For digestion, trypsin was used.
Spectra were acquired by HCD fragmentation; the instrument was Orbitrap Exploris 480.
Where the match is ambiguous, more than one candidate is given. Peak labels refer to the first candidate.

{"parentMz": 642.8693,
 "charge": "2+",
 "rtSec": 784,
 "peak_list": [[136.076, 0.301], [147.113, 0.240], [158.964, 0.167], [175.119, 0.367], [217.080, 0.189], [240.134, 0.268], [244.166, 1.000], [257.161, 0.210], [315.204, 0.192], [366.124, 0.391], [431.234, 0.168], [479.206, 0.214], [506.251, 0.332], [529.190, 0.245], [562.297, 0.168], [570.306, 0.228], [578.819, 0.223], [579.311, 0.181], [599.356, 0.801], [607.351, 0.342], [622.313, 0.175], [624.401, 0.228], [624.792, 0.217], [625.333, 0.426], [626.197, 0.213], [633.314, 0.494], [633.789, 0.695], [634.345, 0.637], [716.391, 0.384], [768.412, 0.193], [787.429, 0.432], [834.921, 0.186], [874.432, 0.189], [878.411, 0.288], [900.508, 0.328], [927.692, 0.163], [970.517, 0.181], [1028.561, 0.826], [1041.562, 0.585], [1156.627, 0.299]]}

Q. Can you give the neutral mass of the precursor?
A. 1283.724 Da, i.e. (m/z − 1.00728) × 2.

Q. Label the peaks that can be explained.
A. 147.11 y1 | 240.13 b2-NH3 | 244.17 y2 | 257.16 b2 | 315.20 y3 | 570.31 y11-NH3^2+ | 578.82 y11^2+ | 634.35 precursor-NH3^2+ | 716.39 y7 | 787.43 y8 | 900.51 y9 | 970.52 b9 | 1028.56 y10 | 1041.56 b10 | 1156.63 y11

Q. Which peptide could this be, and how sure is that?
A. KQQLASSVQAPK (99%)

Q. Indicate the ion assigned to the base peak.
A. The m/z 244.166 peak is y2, meaning the last 2 residues (PK), charge 1+.

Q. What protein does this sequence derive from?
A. RNA-binding protein 28 (Rbm28, Q8CGC6), residues 698 to 709.

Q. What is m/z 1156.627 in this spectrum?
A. m/z 1156.627 corresponds to y11, i.e. the last 11 residues (QQLASSVQAPK), charge 1+.

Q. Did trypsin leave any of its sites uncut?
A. Number missed: 1, directly after K1.